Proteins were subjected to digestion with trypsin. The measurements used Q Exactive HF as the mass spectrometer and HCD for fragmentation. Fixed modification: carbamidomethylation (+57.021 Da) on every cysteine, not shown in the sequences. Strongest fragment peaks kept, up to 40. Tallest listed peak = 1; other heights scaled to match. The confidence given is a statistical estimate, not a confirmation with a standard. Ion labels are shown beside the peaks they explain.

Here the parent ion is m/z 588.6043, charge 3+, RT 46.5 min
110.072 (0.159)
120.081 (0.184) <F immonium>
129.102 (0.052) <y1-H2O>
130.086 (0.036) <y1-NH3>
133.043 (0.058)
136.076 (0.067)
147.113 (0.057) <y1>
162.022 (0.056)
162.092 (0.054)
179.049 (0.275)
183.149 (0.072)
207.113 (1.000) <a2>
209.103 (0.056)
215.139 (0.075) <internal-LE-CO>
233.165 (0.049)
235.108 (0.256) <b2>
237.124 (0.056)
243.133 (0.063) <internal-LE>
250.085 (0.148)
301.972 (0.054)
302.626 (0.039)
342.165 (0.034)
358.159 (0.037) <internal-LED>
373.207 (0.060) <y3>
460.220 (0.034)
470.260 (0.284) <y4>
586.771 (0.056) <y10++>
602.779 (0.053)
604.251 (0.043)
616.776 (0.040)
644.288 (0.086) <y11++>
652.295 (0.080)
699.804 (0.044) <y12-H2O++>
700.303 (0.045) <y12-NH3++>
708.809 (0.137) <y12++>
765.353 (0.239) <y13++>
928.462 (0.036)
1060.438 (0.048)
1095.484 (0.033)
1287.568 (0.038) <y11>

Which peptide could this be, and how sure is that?
SFLEDEDSDKQPPEK - 99%